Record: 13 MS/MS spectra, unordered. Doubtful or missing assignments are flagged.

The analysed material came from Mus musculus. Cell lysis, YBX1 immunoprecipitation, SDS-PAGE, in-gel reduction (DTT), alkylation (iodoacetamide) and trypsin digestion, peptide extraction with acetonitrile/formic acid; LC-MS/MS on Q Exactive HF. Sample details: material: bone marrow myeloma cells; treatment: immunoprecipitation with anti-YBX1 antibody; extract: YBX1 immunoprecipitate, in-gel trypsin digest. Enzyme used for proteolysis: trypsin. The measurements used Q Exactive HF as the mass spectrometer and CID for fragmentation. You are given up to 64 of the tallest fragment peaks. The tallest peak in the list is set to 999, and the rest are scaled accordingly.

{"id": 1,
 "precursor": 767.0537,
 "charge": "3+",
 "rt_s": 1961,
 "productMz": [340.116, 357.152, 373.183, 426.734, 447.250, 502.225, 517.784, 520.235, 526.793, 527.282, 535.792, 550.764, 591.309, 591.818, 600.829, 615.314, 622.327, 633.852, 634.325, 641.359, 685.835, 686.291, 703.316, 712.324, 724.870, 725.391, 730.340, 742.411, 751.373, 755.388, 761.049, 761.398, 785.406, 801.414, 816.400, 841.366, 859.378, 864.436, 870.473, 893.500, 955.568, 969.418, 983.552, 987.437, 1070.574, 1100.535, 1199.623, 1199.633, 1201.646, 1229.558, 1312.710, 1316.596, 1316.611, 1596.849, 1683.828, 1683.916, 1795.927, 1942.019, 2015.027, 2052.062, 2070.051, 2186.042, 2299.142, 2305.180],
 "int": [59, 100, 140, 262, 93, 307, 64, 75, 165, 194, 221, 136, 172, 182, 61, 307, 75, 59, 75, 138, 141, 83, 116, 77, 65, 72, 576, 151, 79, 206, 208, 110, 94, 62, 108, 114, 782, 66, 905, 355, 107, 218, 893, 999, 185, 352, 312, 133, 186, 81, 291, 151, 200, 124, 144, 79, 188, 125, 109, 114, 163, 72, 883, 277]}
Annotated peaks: 357.15 is y6-NH3²⁺, 373.18 is y3, 426.73 is b7-H2O²⁺, 502.23 is y4, 526.79 is b9-H2O²⁺, 527.28 is b9-NH3²⁺, 535.79 is b9²⁺, 550.76 is y9²⁺, 591.31 is b10-H2O²⁺, 615.31 is y5, 641.36 is b5, 712.32 is y6-H2O, 725.39 is b6-NH3, 730.34 is y6, 742.41 is b6, 761.05 is precursor-H2O³⁺, 785.41 is b13²⁺, 841.37 is y7-H2O, 859.38 is y7, 870.47 is b7, 969.42 is y8-H2O, 983.55 is b8, 987.44 is y8, 1070.57 is b9, 1100.54 is y9, 1199.62 is b10, 1229.56 is y10, 1312.71 is b11, 1316.60 is y11, 2186.04 is y18, 2299.14 is precursor
First choice: IRELETQISELQEDLES(-18.01)ER
Probability: 50%
Other possibilities: IRELETQISELQEDLESE(-18.01)R 35%
Same sequence; the site is what is uncertain.
Protein's organism: Mus musculus

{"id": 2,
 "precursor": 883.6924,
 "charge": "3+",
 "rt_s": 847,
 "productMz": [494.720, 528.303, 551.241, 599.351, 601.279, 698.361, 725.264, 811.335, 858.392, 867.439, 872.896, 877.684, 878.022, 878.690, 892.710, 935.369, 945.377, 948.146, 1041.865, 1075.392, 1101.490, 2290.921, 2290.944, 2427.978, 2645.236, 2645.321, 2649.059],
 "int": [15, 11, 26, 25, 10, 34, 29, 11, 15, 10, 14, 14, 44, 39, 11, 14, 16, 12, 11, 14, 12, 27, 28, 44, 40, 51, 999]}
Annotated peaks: 551.24 is y9²⁺, 698.36 is y6, 725.26 is b13²⁺, 858.39 is y7, 877.68 is precursor-H2O³⁺, 878.02 is precursor-NH3³⁺, 1075.39 is b10, 1101.49 is y9, 2649.06 is precursor
First choice: GYHAN(+0.98)EEGSEC(+57.02)VDVNEC(+57.02)ETGVHR
Probability: 40%

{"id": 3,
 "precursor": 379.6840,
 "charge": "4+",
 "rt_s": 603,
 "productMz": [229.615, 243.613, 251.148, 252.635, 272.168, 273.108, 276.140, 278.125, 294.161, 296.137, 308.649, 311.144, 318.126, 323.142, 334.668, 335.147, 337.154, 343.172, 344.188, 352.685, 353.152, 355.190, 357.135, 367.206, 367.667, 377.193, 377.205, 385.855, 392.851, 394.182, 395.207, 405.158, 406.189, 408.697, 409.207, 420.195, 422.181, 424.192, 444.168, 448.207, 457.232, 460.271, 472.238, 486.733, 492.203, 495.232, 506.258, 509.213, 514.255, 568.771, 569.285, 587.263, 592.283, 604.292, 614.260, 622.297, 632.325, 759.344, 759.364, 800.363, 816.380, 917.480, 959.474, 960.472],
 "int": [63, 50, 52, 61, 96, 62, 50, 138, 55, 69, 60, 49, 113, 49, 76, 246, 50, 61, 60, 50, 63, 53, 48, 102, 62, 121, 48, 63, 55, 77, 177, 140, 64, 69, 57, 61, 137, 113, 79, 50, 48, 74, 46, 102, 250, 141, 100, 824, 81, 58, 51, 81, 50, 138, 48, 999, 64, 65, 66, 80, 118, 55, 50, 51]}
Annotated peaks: 251.15 is HL internal, 278.13 is GHT-H2O internal, 296.14 is GHT internal, 318.13 is y2-NH3, 335.15 is y2, 405.16 is y3-NH3, 422.18 is y3, 509.21 is y4, 568.77 is y10-NH3²⁺, 604.29 is y5-H2O, 622.30 is y5, 759.36 is y6, 959.47 is y8, 960.47 is y8 isotope
First choice: (+57.02)-YAAGHTVHLSSC(+57.02)R
Probability: 25%
Other possibilities: YAAGHTVH(+57.02)LSSC(+57.02)R 10%; YAAGH(+57.02)TVHLSSC(+57.02)R 5%
Same sequence; the site is what is uncertain.

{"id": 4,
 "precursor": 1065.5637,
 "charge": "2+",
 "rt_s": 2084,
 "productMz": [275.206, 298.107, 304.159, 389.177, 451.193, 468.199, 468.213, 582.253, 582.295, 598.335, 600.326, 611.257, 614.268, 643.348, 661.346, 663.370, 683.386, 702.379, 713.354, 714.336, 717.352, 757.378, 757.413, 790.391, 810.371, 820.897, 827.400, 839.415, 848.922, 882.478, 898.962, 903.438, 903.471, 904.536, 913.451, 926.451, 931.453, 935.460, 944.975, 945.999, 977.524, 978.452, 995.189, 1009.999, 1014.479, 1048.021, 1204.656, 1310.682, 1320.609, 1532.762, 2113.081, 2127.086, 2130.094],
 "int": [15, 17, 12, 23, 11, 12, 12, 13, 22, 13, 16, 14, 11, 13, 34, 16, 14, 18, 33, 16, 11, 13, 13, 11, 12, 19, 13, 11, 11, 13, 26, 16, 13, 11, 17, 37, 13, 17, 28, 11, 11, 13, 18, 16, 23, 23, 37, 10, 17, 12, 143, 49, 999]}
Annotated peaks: 275.21 is y2, 468.21 is b4-NH3, 643.35 is y5-H2O, 661.35 is y5, 713.35 is b6, 790.39 is y6, 810.37 is b7-NH3, 827.40 is b7, 903.47 is y7, 926.45 is b8, 944.98 is y16²⁺, 1204.66 is y10, 1532.76 is y13, 2130.09 is precursor
First choice: LQNELDNVSTLLEEAE(+57.02)KK
Probability: 20%
Other possibilities: LQNELDNVSTLLEE(+57.02)AEKK 20%
Same sequence; the site is what is uncertain.

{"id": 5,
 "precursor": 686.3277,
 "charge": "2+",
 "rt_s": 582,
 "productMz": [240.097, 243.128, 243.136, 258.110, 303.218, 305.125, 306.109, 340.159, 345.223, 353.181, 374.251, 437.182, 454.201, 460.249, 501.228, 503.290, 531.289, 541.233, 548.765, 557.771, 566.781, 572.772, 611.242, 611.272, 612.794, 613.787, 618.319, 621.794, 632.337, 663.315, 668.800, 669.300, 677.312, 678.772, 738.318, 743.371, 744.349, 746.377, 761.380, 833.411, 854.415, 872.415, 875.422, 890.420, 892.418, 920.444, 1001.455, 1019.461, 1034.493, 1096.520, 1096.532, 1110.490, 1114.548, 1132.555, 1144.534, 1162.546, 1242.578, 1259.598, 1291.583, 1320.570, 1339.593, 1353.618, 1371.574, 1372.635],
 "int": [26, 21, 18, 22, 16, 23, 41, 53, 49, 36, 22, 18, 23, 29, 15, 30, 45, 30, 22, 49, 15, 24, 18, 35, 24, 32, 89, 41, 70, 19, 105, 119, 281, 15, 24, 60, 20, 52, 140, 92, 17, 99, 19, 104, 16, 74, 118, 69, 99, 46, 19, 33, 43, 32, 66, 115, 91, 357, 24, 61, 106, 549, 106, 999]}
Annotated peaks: none made
First choice: none found

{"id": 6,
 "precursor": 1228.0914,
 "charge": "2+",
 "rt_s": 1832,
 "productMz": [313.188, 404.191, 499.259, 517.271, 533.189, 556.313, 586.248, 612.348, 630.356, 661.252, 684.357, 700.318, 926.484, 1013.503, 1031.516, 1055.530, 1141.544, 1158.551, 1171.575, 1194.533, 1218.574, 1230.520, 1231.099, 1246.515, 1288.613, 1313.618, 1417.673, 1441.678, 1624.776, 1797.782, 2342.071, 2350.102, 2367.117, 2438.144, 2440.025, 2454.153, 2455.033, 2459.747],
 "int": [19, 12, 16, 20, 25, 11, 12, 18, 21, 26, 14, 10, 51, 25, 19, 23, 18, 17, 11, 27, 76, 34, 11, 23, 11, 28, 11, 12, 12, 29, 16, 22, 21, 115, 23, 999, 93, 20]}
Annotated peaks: 313.19 is b3, 404.19 is y3, 499.26 is y4-H2O, 517.27 is y4, 612.35 is y5-H2O, 630.36 is y5, 684.36 is b6, 926.48 is b8, 1013.50 is y9-H2O, 1031.52 is y9, 1055.53 is b9, 1313.62 is b11, 2342.07 is y20
First choice: IAQLEEELEEEQ(-17.03)GNTELINDR
Probability: 60%
Other possibilities: IAQLEEELEEEQGN(-17.03)TELINDR 5%
Same sequence; the site is what is uncertain.

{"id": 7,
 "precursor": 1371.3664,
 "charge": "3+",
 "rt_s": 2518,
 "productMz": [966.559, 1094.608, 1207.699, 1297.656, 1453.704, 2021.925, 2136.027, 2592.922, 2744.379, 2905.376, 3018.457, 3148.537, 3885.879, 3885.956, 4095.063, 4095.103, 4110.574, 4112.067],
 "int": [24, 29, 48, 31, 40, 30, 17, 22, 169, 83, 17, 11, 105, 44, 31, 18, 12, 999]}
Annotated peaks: 966.56 is b9, 1094.61 is b10, 1207.70 is b11, 2136.03 is y17, 2905.38 is y25, 3018.46 is y26, 3885.88 is y34, 4112.07 is precursor
First choice: IIPTLEEGLQLPSPTATSQLPLESDAVEC(+57.02)LNYQH(+57.02)YK
Probability: 20%
Other possibilities: IIPTLEEGLQLPSPTATSQLPLESDAVE(+57.02)C(+57.02)LNYQHYK 5%; IIPTLEEGLQLPSPTATSQLPLE(+57.02)SDAVEC(+57.02)LNYQHYK 5%
Same sequence; the site is what is uncertain.

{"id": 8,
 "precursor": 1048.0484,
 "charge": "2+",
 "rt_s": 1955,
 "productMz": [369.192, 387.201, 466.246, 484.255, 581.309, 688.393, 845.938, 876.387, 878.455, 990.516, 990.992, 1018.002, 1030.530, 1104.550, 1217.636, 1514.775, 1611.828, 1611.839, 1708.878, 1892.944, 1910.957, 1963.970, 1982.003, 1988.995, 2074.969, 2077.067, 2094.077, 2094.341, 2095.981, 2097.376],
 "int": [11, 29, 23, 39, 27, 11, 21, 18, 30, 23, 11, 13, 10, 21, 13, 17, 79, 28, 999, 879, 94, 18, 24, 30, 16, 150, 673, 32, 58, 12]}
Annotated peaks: 369.19 is b3-H2O, 387.20 is b3, 466.25 is b4-H2O, 484.26 is b4, 581.31 is b5, 688.39 is y6, 845.94 is y18-H2O²⁺, 878.46 is b8, 990.52 is y10, 1030.53 is b10-H2O, 1104.55 is y12, 1217.64 is y13, 1514.78 is y16, 1611.83 is y17, 1708.88 is y18, 1892.94 is y19-H2O, 1910.96 is y19, 1963.97 is y20-H2O, 1982.00 is y20
First choice: IAW(+15.99)PPPAELGGSGSALEEGIK
Probability: 40%

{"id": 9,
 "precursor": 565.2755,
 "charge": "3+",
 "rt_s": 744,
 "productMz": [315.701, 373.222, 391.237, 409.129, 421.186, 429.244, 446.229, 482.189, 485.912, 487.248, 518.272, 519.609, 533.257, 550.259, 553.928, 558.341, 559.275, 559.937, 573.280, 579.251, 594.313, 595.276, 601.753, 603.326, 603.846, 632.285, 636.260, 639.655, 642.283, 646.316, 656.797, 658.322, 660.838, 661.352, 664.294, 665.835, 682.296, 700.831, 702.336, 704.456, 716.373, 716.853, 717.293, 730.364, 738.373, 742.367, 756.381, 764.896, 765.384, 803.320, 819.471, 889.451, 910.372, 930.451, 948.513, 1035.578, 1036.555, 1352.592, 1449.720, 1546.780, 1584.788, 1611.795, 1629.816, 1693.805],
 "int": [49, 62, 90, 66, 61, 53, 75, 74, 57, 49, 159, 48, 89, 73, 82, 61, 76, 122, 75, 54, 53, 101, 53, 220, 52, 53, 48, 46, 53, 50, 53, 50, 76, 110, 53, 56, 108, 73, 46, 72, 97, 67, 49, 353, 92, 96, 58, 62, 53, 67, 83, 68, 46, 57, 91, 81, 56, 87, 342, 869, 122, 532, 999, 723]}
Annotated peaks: 373.22 is y3-H2O, 391.24 is y3, 429.24 is DKK(+57.02) internal, 482.19 is b5-CH4SO, 518.27 is y8²⁺, 558.34 is y4-H2O, 559.28 is precursor-H2O³⁺, 594.31 is y10-H2O²⁺, 595.28 is b6-CH4SO, 603.33 is y10²⁺, 660.84 is y11²⁺, 700.83 is b12²⁺, 704.46 is y5, 716.37 is y12-H2O²⁺, 716.85 is y12-NH3²⁺, 764.90 is y13-H2O²⁺, 765.38 is y13-NH3²⁺, 819.47 is y6, 948.51 is y7, 1449.72 is y12, 1546.78 is y13, 1693.81 is precursor
First choice: M(+15.99)PEDGLSEDKK(+57.02)PFK
Probability: 50%
Other possibilities: M(+15.99)PEDGLSEDK(+57.02)KPFK 20%
Same sequence; the site is what is uncertain.

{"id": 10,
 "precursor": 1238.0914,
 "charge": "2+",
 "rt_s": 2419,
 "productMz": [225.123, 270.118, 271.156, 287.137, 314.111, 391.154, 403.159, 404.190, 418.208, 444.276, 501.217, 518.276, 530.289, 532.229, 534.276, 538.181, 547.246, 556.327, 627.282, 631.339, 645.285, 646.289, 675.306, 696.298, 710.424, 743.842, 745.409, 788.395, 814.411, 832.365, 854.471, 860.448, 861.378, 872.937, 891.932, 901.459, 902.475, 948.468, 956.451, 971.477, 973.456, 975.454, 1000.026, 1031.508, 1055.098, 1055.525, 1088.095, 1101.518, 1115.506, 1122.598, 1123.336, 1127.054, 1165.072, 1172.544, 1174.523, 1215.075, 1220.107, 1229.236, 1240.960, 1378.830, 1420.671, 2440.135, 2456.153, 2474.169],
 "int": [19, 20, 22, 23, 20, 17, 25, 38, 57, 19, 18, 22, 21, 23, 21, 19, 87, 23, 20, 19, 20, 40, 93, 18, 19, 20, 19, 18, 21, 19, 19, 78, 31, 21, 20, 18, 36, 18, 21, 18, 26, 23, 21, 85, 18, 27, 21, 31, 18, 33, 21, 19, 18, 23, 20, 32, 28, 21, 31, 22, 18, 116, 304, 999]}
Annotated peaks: 314.11 is b3-H2O, 403.16 is b4, 418.21 is y3, 547.25 is y4, 627.28 is b6-H2O, 645.29 is b6, 675.31 is y5, 788.40 is y6, 901.46 is y7, 956.45 is b9-NH3, 971.48 is y16-H2O²⁺, 973.46 is b9, 1101.52 is b10
First choice: DFS(-18.01)ALESQLQDTQELLQEENR
Probability: 20%
Other possibilities: D(-18.01)FSALESQLQDTQELLQEENR 20%
Same sequence; the site is what is uncertain.

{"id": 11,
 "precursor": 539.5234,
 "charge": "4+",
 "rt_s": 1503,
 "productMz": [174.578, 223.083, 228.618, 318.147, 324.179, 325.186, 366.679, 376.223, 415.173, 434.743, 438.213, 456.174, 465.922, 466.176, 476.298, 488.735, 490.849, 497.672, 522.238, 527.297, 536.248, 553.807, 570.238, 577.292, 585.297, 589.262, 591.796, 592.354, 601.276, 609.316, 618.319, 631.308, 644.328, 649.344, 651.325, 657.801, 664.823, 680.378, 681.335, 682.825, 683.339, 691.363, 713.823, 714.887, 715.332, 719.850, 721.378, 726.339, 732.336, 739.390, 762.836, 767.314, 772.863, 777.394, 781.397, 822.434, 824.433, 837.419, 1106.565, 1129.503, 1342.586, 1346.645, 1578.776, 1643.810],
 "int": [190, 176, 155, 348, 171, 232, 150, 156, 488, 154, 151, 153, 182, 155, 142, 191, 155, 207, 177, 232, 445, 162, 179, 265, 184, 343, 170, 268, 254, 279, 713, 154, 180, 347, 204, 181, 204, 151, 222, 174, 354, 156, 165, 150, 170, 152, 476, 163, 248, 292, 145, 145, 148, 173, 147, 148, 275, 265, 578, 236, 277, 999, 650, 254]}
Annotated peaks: 318.15 is b3-H2O, 527.30 is y5, 577.29 is b5, 609.32 is y11-H2O²⁺, 618.32 is y11²⁺, 682.83 is y12²⁺, 721.38 is y6, 781.40 is y14-NH3²⁺, 822.43 is y7, 1106.57 is y10, 1346.65 is y12-H2O, 1578.78 is y14
First choice: ATYIQTIEEGINTH(+57.02)THAAK
Probability: 35%

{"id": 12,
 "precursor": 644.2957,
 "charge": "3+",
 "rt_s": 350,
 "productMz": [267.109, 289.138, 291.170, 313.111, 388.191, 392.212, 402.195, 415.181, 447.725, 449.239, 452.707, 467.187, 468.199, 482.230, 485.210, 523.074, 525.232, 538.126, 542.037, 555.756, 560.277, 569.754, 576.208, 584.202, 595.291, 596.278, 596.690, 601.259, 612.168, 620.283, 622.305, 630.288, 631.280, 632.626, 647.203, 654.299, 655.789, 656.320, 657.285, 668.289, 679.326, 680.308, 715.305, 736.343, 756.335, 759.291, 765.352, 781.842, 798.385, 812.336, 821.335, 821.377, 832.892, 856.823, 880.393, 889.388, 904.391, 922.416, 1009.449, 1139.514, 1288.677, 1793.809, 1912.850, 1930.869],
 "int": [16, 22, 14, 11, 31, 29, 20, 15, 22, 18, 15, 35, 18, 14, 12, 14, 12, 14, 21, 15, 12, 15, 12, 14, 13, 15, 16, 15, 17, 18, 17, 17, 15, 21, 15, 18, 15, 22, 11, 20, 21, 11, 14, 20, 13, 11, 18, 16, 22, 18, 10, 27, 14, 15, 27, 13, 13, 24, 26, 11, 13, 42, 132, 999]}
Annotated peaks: 267.11 is b2, 289.14 is b5-H2O²⁺, 291.17 is y3, 392.21 is y4, 402.20 is b7-H2O²⁺, 452.71 is b8-H2O²⁺, 467.19 is b4, 555.76 is y10²⁺, 560.28 is y5-H2O, 569.75 is b10²⁺, 595.29 is b5, 668.29 is b12-H2O²⁺, 679.33 is y6, 812.34 is b14-NH3²⁺, 821.38 is b7, 832.89 is y15²⁺, 904.39 is y8-H2O, 922.42 is b8, 1009.45 is b9, 1793.81 is y16, 1930.87 is precursor
First choice: HEAEKPETSENTE(+57.02)TSGK
Probability: 45%
Other possibilities: HEAEKPETSE(+57.02)NTETSGK 25%
Same sequence; the site is what is uncertain.

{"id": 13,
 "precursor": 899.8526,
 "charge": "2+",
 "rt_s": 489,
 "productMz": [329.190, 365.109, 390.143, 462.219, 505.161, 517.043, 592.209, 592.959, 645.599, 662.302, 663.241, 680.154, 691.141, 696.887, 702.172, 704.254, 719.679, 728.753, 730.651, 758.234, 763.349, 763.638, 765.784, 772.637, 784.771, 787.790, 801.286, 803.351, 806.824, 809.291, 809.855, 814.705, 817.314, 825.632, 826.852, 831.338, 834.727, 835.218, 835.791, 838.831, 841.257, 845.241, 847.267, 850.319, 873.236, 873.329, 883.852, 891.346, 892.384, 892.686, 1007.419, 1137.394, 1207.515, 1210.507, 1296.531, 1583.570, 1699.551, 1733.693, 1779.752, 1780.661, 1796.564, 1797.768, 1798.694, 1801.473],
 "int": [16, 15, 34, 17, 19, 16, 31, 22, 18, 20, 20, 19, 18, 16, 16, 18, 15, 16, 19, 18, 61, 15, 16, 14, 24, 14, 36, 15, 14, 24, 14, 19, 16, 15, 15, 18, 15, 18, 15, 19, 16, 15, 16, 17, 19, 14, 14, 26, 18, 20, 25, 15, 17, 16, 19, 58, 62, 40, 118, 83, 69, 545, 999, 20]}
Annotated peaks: 390.14 is b3, 462.22 is y4, 505.16 is b4, 592.21 is b5, 662.30 is y6, 663.24 is b6, 763.35 is y7, 817.31 is y15-H2O²⁺, 891.35 is precursor-NH3²⁺, 892.38 is y8, 1007.42 is y9, 1137.39 is b10, 1207.52 is y11, 1798.69 is precursor
First choice: M(+15.99)QNDSAEN(+0.98)ETAEGEEK
Probability: 90%
Mass error: +3.3 ppm
Backbone bonds with an ion: 9 of 15
Protein's organism: Mus musculus
Residues whose order the peaks leave open: M1-N3, A11-E12, G13-K16